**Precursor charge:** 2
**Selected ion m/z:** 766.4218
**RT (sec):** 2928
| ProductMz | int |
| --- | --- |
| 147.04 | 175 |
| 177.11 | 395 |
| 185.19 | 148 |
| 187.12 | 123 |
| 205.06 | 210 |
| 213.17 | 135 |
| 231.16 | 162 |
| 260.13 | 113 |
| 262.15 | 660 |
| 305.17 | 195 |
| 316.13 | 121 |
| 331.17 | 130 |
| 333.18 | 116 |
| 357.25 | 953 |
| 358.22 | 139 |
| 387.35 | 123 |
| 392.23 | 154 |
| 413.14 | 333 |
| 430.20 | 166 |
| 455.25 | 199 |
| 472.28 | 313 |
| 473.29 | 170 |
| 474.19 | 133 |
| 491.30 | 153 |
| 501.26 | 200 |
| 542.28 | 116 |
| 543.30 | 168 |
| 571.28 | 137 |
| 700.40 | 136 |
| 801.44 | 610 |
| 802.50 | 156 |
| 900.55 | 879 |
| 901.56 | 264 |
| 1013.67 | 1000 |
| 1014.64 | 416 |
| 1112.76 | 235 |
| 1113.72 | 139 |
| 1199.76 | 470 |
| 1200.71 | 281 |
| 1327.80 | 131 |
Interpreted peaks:
y1+ +K	147.04
y2+ +I	260.13
y3+ +P	357.25
y4+ +D	472.28
y5+ +V	571.28
y6+ +E	700.40
y7+ +T	801.44
y8+ +V	900.55
y9+ +I	1013.67
y10+ +V	1112.76
y11+ +S	1199.76
y13+ +GA	1327.80
b2+ +GF	205.06
b3+ +G	262.15
b4+ +A	333.18
y4-NH3+	455.25
b2-H2O+	187.12
b4-NH3+	316.13
b6-H2O+	501.26
a2+	177.11
a4+	305.17
a5+	392.23
a6+	491.30
y3+ M+1	358.22
y7+ M+1	802.50
y8+ M+1	901.56
y9+ M+1	1014.64
y10+ M+1	1113.72
y11+ M+1	1200.71
Peptide matches:
1) GFGASVIVTEVDPIK (high, 99%)
Elemental formula: C70H114N16O22 | Matched intensity: 84% | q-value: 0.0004 | Species: Ruminiclostridium cellulolyticum | Neutral mass: 1530.829 Da | Stretches of unproven order: G1-F2

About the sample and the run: Recorded for this sample: organism: Ruminiclostridium cellulolyticum + Desulfovibrio vulgaris + Methanospirillum hungatei + Methanosaeta concilii; strain: H10 + Hildenborough + JF-1 + GP6; material: cells (quad-culture cell pellet); medium: modified VM medium with 10 g/L cellulose. Proteins were subjected to digestion with trypsin. Instrument: LTQ Orbitrap Elite; fragmentation: HCD. Low-resolution MS/MS; allow 0.5 m/z on fragment masses.